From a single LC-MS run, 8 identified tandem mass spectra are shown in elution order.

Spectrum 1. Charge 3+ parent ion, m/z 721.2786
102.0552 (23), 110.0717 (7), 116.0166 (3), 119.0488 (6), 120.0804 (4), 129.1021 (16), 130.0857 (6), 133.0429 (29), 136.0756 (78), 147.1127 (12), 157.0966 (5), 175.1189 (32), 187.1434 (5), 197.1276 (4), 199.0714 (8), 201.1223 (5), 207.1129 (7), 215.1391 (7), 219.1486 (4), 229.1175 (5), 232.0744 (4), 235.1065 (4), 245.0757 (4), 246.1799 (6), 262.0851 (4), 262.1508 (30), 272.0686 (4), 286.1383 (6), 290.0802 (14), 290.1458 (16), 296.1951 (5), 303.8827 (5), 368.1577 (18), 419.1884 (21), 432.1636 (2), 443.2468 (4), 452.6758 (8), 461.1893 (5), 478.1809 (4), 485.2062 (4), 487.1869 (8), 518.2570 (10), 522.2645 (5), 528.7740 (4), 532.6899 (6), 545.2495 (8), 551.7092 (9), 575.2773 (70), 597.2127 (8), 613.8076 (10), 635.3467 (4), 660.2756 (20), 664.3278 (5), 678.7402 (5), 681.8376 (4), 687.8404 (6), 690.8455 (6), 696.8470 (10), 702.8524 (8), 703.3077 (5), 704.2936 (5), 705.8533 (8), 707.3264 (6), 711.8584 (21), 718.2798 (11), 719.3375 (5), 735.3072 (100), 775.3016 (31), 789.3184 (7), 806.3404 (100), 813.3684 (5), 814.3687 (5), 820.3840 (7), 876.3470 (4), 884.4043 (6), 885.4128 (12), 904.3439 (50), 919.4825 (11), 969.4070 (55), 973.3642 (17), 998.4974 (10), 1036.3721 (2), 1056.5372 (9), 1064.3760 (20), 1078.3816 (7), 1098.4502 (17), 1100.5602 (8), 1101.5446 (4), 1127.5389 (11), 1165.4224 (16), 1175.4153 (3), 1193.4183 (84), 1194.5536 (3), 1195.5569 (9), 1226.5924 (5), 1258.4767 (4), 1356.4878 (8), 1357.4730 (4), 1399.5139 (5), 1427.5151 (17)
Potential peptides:
  DC[Carbamidomethyl]RLDDEC[Carbamidomethyl]EYAC[Carbamidomethyl]GVEDR | secure, 99%
Precursor error: -0.3 ppm
Cleavages seen: 14 of 16
Measured neutral mass: 2160.814 Da
Annotation:
175.1189,y1
290.1458,y2
419.1884,y3
518.2570,y4
575.2773,y5
735.3072,y6
368.1577,y6++
806.3404,y7
969.4070,y8
485.2062,y8++
1098.4502,y9
1258.4767,y10
432.1636,b3
545.2495,b4
660.2756,b5
775.3016,b6
904.3439,b7
452.6758,b7++
1064.3760,b8
532.6899,b8++
1193.4183,b9
597.2127,b9++
1356.4878,b10
678.7402,b10++
1427.5151,b11
718.2798,y6-NH3
789.3184,y7-NH3
1175.4153,b9-H2O
876.3470,a7
1165.4224,a9
1399.5139,a11
129.1021,internal GV-CO
157.0966,internal GV
201.1223,internal LD-CO
207.1129,internal YA-CO
229.1175,internal LD
232.0744,internal AC[Carbamidomethyl]
235.1065,internal YA
245.0757,internal DE
262.0851,internal EC[Carbamidomethyl]-CO
272.0686,internal EC[Carbamidomethyl]-H2O
286.1383,internal GVE
290.0802,internal EC[Carbamidomethyl]
102.0552,E immonium
133.0429,C(cam) immonium
136.0756,Y immonium

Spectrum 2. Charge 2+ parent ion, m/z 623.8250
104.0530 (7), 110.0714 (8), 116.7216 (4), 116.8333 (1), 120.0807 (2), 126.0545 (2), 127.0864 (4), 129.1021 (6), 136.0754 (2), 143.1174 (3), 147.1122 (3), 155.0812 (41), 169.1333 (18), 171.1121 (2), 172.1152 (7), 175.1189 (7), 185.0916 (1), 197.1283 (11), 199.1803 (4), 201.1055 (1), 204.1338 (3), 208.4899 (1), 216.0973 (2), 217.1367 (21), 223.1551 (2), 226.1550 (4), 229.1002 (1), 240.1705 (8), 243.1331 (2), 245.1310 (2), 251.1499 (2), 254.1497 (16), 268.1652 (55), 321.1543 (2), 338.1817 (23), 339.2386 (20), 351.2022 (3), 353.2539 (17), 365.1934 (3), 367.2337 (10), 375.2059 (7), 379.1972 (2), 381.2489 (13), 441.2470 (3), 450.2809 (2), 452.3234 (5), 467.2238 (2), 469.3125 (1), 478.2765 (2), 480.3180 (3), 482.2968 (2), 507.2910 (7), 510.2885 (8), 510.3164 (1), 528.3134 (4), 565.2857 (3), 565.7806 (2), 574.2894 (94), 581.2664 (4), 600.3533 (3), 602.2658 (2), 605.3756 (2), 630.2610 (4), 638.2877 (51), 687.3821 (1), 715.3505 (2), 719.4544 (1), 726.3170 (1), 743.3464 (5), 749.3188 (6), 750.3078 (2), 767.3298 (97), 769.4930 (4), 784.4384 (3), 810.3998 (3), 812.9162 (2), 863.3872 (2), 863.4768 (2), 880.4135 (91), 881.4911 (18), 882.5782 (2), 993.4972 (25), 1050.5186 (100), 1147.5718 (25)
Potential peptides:
  VPGLIEGNEYR | secure, 99%
Precursor error: +0.1 ppm
Cleavages seen: 10 of 10
Measured neutral mass: 1245.635 Da
Annotation:
175.1189,y1
338.1817,y2
467.2238,y3
581.2664,y4
638.2877,y5
767.3298,y6
880.4135,y7
993.4972,y8
1050.5186,y9
1147.5718,y10
574.2894,y10++
197.1283,b2
254.1497,b3
367.2337,b4
480.3180,b5
321.1543,y2-NH3
749.3188,y6-H2O
750.3078,y6-NH3
863.3872,y7-NH3
565.2857,y10-H2O++
565.7806,y10-NH3++
169.1333,a2
226.1550,a3
339.2386,a4
452.3234,a5
127.0864,internal PG-CO
143.1174,internal GL-CO
155.0812,internal PG
171.1121,internal GL
243.1331,internal IE
268.1652,internal PGL
381.2489,internal PGLI
510.2885,internal PGLIE
136.0754,Y immonium
Another precursor seems to contribute: MLNTNYHLPPSPKPMK, 3+, precursor 623.32. Ions: y1 147.1122, b2 245.1310, y3 375.2059, y5 600.3533, y6 687.3821, y7 784.4384, y8 881.4911

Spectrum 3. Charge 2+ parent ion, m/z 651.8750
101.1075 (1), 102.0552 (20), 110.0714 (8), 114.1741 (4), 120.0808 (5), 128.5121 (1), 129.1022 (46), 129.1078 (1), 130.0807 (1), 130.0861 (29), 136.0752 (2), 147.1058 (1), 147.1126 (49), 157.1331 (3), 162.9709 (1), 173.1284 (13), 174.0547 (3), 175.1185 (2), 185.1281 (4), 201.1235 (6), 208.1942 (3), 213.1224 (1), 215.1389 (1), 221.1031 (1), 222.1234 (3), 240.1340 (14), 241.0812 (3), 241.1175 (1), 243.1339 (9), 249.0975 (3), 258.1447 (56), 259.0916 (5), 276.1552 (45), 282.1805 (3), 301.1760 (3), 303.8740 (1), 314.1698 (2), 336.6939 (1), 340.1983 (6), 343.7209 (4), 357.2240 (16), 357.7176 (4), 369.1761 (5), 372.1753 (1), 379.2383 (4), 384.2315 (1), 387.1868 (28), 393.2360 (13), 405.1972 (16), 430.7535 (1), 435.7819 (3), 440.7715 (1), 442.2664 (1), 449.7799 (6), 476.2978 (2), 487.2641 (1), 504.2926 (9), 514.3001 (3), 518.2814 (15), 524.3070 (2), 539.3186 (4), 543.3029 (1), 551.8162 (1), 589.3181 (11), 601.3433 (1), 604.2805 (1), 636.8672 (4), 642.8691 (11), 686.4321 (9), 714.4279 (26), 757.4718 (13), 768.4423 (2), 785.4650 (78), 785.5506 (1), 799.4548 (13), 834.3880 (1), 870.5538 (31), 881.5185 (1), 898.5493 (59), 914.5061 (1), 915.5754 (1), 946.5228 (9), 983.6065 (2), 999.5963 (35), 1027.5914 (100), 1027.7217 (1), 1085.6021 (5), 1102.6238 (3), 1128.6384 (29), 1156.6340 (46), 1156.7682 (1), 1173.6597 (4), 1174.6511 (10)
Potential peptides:
  SLRFPLALEEK | secure, 99%
Precursor error: +0.9 ppm
Cleavages seen: 9 of 10
Measured neutral mass: 1301.735 Da
Annotation:
147.1126,y1
276.1552,y2
405.1972,y3
518.2814,y4
589.3181,y5
799.4548,y7
946.5228,y8
1102.6238,y9
551.8162,y9++
201.1235,b2
357.2240,b3
504.2926,b4
601.3433,b5
301.1760,b5++
714.4279,b6
357.7176,b6++
785.4650,b7
393.2360,b7++
898.5493,b8
449.7799,b8++
1027.5914,b9
514.3001,b9++
1156.6340,b10
129.1022,y1-H2O
130.0861,y1-NH3
258.1447,y2-H2O
387.1868,y3-H2O
1085.6021,y9-NH3
543.3029,y9-NH3++
340.1983,b3-NH3
487.2641,b4-NH3
768.4423,b7-NH3
384.2315,b7-H2O++
881.5185,b8-NH3
440.7715,b8-H2O++
173.1284,a2
476.2978,a4
686.4321,a6
757.4718,a7
870.5538,a8
999.5963,a9
1128.6384,a10
642.8691,p-H2O++
157.1331,internal LA-CO
185.1281,internal LA
215.1389,internal LE-CO
241.0812,internal EE-H2O
243.1339,internal LE
259.0916,internal EE
282.1805,internal PLA
314.1698,internal ALE
372.1753,internal LEE
524.3070,internal PLALE
101.1075,K immonium
102.0552,E immonium
120.0808,F immonium

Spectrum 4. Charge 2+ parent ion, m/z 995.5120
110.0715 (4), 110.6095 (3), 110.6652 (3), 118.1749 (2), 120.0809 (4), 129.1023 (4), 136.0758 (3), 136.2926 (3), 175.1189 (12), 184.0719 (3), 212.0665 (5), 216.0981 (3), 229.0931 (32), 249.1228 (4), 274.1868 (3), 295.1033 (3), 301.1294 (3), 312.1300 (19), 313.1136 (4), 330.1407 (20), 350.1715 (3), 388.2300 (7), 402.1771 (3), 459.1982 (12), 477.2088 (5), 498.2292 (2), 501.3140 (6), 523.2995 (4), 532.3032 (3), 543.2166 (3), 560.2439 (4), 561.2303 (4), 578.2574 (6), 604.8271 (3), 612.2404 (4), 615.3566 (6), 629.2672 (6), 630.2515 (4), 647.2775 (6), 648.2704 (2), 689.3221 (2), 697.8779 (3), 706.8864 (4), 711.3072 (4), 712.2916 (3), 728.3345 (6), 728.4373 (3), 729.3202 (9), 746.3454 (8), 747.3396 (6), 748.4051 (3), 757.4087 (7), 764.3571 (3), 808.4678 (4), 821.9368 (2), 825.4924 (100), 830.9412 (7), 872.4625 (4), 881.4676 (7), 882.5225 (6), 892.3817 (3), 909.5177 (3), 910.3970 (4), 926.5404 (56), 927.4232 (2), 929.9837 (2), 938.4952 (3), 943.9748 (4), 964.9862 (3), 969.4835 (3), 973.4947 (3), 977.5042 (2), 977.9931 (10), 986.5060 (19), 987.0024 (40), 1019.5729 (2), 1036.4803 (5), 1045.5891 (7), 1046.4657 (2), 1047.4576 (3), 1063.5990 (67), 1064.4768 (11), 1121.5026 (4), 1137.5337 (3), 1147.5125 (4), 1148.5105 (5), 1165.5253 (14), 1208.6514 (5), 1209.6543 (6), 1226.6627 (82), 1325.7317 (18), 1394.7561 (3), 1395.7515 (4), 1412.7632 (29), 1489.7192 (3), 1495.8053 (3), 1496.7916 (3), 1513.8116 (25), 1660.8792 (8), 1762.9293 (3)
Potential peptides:
  NNTFTSVYHTPLNLNVR | secure, 99%
Precursor error: +1.3 ppm
Cleavages seen: 16 of 16
Measured neutral mass: 1989.009 Da
Annotation:
175.1189,y1
274.1868,y2
388.2300,y3
501.3140,y4
615.3566,y5
728.4373,y6
825.4924,y7
926.5404,y8
1063.5990,y9
532.3032,y9++
1226.6627,y10
1325.7317,y11
1412.7632,y12
706.8864,y12++
1513.8116,y13
757.4087,y13++
1660.8792,y14
830.9412,y14++
881.4676,y15++
938.4952,y16++
229.0931,b2
330.1407,b3
477.2088,b4
578.2574,b5
764.3571,b7
927.4232,b8
1064.4768,b9
1165.5253,b10
808.4678,y7-NH3
909.5177,y8-NH3
1045.5891,y9-H2O
523.2995,y9-H2O++
1208.6514,y10-H2O
604.8271,y10-H2O++
1394.7561,y12-H2O
697.8779,y12-H2O++
1495.8053,y13-H2O
1496.7916,y13-NH3
748.4051,y13-H2O++
821.9368,y14-H2O++
872.4625,y15-H2O++
929.9837,y16-NH3++
212.0665,b2-NH3
312.1300,b3-H2O
313.1136,b3-NH3
459.1982,b4-H2O
560.2439,b5-H2O
561.2303,b5-NH3
647.2775,b6-H2O
746.3454,b7-H2O
910.3970,b8-NH3
1046.4657,b9-H2O
1047.4576,b9-NH3
1147.5125,b10-H2O
1036.4803,a9
1137.5337,a10
986.5060,p-H2O++
987.0024,p-NH3++
216.0981,internal NT
249.1228,internal TF
301.1294,internal YH
350.1715,internal TFT
402.1771,internal YHT
110.0715,H immonium
120.0809,F immonium
136.0758,Y immonium
1148.5105,b10-H2O 13C
1209.6543,y10-H2O 13C
1395.7515,y12-H2O 13C

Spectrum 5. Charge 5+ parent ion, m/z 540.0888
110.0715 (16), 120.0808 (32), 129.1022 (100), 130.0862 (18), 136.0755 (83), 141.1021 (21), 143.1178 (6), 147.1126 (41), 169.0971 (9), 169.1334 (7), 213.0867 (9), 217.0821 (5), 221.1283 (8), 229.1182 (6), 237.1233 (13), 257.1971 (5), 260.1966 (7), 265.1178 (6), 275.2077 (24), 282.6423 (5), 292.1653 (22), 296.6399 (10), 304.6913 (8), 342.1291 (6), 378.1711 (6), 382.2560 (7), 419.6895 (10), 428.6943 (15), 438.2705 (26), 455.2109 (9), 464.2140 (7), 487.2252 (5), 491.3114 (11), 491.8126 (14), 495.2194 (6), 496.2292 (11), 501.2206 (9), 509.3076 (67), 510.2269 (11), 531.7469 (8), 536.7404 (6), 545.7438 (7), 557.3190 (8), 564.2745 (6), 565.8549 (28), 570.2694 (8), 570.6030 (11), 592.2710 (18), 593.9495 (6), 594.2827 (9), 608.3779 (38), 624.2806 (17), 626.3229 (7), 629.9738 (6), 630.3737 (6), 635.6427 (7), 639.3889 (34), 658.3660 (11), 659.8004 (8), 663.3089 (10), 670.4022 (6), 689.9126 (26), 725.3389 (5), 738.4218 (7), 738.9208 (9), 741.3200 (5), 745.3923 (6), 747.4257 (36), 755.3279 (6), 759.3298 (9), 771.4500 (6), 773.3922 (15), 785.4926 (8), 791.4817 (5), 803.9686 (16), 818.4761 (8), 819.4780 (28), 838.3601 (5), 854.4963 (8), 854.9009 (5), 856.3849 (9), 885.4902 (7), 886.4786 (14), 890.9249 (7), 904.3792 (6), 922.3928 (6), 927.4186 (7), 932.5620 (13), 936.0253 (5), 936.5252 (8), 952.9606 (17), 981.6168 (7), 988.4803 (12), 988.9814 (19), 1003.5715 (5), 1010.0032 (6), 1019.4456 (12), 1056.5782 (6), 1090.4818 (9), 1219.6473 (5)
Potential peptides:
  APDELHYTYLDTFGRPVIVAYKK | secure, 99%
Precursor error: +2.5 ppm
Cleavages seen: 16 of 22
Measured neutral mass: 2695.408 Da
Annotation:
147.1126,y1
275.2077,y2
438.2705,y3
509.3076,y4
608.3779,y5
304.6913,y5++
565.8549,y10++
639.3889,y11++
689.9126,y12++
747.4257,y13++
803.9686,y14++
936.0253,y16++
169.0971,b2
663.3089,b6
927.4186,b8
464.2140,b8++
1090.4818,b9
545.7438,b9++
659.8004,b11++
593.9495,b15+++
988.4803,b17++
129.1022,y1-H2O
130.0862,y1-NH3
257.1971,y2-H2O
738.4218,y13-H2O++
455.2109,b8-H2O++
536.7404,b9-H2O++
141.1021,a2
213.0867,internal PD
217.0821,internal DT
229.1182,internal LD
237.1233,internal YT-CO
265.1178,internal YT
292.1653,internal YK
342.1291,internal PDE
495.2194,internal DELH
592.2710,internal PDELH
110.0715,H immonium
120.0808,F immonium
136.0755,Y immonium
594.2827,b15+++ 13C
738.9208,y13-H2O++ 13C
936.5252,y16++ 13C
988.9814,b17++ 13C

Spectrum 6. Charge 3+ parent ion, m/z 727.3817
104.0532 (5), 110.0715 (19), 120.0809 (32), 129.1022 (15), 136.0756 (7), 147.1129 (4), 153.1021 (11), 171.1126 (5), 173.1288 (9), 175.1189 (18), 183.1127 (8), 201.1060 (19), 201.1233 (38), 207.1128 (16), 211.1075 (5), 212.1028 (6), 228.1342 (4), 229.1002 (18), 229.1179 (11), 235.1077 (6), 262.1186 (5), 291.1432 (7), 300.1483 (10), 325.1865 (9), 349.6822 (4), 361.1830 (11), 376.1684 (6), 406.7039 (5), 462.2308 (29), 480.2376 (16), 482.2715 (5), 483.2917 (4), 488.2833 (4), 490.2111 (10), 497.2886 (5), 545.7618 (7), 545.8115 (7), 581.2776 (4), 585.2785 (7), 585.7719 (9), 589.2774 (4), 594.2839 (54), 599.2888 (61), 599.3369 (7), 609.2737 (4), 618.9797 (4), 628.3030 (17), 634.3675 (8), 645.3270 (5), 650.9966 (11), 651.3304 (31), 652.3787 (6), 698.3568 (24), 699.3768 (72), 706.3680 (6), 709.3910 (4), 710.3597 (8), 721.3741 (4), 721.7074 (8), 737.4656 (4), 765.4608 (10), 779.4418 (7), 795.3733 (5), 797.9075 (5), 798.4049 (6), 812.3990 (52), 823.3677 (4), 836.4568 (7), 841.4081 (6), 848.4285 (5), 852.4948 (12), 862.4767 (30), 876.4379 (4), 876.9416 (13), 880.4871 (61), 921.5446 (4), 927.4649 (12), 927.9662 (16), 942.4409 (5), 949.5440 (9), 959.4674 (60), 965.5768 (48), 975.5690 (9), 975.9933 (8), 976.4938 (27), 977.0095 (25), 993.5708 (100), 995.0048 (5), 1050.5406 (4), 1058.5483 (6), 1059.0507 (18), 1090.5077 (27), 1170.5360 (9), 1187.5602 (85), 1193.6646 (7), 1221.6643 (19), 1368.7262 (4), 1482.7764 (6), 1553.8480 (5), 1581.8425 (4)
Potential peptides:
  EVPRPLSTLPMFNVHTGER | secure, 99%
Precursor error: +1.1 ppm
Cleavages seen: 13 of 18
Measured neutral mass: 2179.123 Da
Annotation:
175.1189,y1
361.1830,y3
462.2308,y4
599.2888,y5
300.1483,y5++
698.3568,y6
349.6822,y6++
812.3990,y7
406.7039,y7++
959.4674,y8
480.2376,y8++
1090.5077,y9
545.7618,y9++
1187.5602,y10
594.2839,y10++
229.1179,b2
482.2715,b4
779.4418,b7
880.4871,b8
993.5708,b9
497.2886,b9++
545.8115,b10++
1221.6643,b11
1368.7262,b12
1482.7764,b13
1581.8425,b14
581.2776,y5-H2O
291.1432,y5-H2O++
795.3733,y7-NH3
942.4409,y8-NH3
1170.5360,y10-NH3
585.2785,y10-H2O++
585.7719,y10-NH3++
211.1075,b2-H2O
862.4767,b8-H2O
975.5690,b9-H2O
488.2833,b9-H2O++
995.0048,b18-NH3++
201.1233,a2
852.4948,a8
965.5768,a9
1193.6646,a11
1553.8480,a14
721.3741,p-H2O+++
721.7074,p-NH3+++
201.1060,internal PM-CO
229.1002,internal PM
262.1186,internal FN
376.1684,internal PMF
490.2111,internal PMFN
589.2774,internal PMFNV
652.3787,internal PRPLST
104.0532,M immonium
110.0715,H immonium
120.0809,F immonium

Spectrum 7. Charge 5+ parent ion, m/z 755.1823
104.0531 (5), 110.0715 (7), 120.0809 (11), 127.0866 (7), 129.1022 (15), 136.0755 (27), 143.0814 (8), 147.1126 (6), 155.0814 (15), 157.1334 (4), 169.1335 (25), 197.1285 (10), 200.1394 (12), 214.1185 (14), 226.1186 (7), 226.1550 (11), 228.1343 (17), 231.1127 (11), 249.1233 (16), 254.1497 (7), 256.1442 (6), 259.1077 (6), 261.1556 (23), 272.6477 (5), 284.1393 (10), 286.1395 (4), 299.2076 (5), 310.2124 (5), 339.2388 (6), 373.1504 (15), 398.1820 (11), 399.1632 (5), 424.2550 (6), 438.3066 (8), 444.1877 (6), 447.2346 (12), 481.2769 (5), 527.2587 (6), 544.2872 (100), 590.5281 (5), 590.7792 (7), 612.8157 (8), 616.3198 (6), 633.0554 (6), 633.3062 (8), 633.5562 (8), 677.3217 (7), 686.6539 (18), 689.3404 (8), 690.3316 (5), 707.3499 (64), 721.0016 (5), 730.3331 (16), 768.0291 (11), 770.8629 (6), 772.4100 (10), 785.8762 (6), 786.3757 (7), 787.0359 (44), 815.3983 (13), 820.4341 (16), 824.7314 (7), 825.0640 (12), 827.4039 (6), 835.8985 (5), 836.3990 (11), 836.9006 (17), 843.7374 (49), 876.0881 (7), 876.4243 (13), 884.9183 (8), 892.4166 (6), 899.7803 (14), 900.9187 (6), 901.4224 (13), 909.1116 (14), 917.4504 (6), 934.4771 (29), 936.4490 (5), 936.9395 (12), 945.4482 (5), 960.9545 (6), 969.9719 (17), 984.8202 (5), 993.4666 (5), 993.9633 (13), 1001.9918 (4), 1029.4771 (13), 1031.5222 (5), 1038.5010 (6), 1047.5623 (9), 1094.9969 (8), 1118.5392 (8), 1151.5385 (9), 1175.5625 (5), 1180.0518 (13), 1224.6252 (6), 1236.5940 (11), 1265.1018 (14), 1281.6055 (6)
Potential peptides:
  VPLKHEYIEDVGEC[Carbamidomethyl]HNHMIGIGPVLNIYPWNK | secure, 99%
Precursor error: +1.3 ppm
Cleavages seen: 20 of 31
Measured neutral mass: 3770.875 Da
Annotation:
147.1126,y1
261.1556,y2
447.2346,y3
544.2872,y4
272.6477,y4++
707.3499,y5
820.4341,y6
934.4771,y7
1047.5623,y8
197.1285,b2
310.2124,b3
438.3066,b4
1224.6252,b10
612.8157,b10++
960.9545,b16++
1029.4771,b17++
686.6539,b17+++
1094.9969,b18++
730.3331,b18+++
1151.5385,b19++
768.0291,b19+++
1180.0518,b20++
787.0359,b20+++
1236.5940,b21++
824.7314,b21+++
1265.1018,b22++
843.7374,b22+++
876.0881,b23+++
909.1116,b24+++
984.8202,b26+++
129.1022,y1-H2O
527.2587,y4-NH3
917.4504,y7-NH3
169.1335,a2
127.0866,internal GP-CO
155.0814,internal GP
200.1394,internal LN-CO
228.1343,internal LN
254.1497,internal GPV
256.1442,internal PW-CO
284.1393,internal PW
286.1395,internal VGE
339.2388,internal PLK
398.1820,internal PWN
424.2550,internal PVLN
104.0531,M immonium
110.0715,H immonium
136.0755,Y immonium
825.0640,b21+++ 13C
876.4243,b23+++ 13C

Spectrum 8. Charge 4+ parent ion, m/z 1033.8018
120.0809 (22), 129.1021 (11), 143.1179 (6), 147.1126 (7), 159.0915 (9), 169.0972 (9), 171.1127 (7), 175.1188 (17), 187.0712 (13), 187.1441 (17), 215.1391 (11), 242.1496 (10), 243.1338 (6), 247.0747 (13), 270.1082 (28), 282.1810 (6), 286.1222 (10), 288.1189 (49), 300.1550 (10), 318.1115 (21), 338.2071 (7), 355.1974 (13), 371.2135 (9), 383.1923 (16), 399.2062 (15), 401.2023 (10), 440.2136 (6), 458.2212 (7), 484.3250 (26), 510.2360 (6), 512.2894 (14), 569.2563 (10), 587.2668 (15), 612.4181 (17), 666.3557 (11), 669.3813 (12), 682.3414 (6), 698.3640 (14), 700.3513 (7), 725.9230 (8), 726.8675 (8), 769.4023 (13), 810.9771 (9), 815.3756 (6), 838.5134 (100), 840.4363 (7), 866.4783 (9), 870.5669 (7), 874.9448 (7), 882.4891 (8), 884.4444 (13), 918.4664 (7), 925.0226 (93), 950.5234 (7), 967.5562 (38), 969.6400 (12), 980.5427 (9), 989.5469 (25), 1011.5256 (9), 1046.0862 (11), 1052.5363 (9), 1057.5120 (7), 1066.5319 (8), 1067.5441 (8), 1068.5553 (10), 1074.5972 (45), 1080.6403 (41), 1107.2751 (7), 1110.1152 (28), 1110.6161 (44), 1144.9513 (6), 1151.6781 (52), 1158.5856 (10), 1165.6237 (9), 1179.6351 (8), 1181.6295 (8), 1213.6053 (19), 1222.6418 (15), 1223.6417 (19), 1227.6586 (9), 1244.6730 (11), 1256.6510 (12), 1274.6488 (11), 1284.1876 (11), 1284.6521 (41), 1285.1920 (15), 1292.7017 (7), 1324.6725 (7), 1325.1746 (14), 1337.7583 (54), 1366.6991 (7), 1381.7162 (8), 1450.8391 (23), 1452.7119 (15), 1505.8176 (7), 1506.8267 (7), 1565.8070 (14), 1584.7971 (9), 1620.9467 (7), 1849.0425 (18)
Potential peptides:
  ADTLGELDLERAPALGGSFAGLEPMGLLWALEPEKPLVR | secure, 99%
Precursor error: +1.6 ppm
Cleavages seen: 28 of 38
Measured neutral mass: 4131.178 Da
Annotation:
175.1188,y1
484.3250,y4
612.4181,y5
838.5134,y7
967.5562,y8
1080.6403,y9
1151.6781,y10
1337.7583,y11
669.3813,y11++
1450.8391,y12
725.9230,y12++
1620.9467,y14
810.9771,y14++
1849.0425,y16
925.0226,y16++
989.5469,y17++
1046.0862,y18++
1074.5972,y19++
1110.1152,y20++
1284.1876,y24++
1144.9513,y32+++
1244.6730,y35+++
187.0712,b2
288.1189,b3
401.2023,b4
458.2212,b5
587.2668,b6
700.3513,b7
815.3756,b8
1057.5120,b10
1213.6053,b11
1284.6521,b12
726.8675,b14++
1565.8070,b15
840.4363,b17++
950.5234,y8-NH3
980.5427,y17-H2O++
270.1082,b3-H2O
383.1923,b4-H2O
440.2136,b5-H2O
569.2563,b6-H2O
682.3414,b7-H2O
874.9448,b18-H2O++
1256.6510,a12
143.1179,internal LG-CO
169.0972,internal AP
171.1127,internal LG
187.1441,internal TL-CO
215.1391,internal TL
242.1496,internal ALG
243.1338,internal EL
282.1810,internal PAL
286.1222,internal PMG
300.1550,internal LGE
355.1974,internal PEK
399.2062,internal PMGL
512.2894,internal PMGLL
698.3640,internal PMGLLW
120.0809,F immonium
159.0915,W immonium
1110.6161,y20++ 13C

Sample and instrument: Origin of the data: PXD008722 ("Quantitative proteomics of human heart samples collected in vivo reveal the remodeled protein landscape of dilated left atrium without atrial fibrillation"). Sample species: Homo sapiens. Tissue homogenized, TCA precipitated, reduced/alkylated, Lys-C/trypsin in-solution digest, C18 SepPak desalting, high-pH reversed-phase prefractionation into 12 fractions; nano-LC C18 1 h gradient, Q Exactive HF, positive ESI, data-dependent Top12 HCD. The sample: material: right atrium biopsy; clinical group: mitral valve regurgitation; fraction: 5. Protease used: trypsin. The data were collected using HCD fragmentation.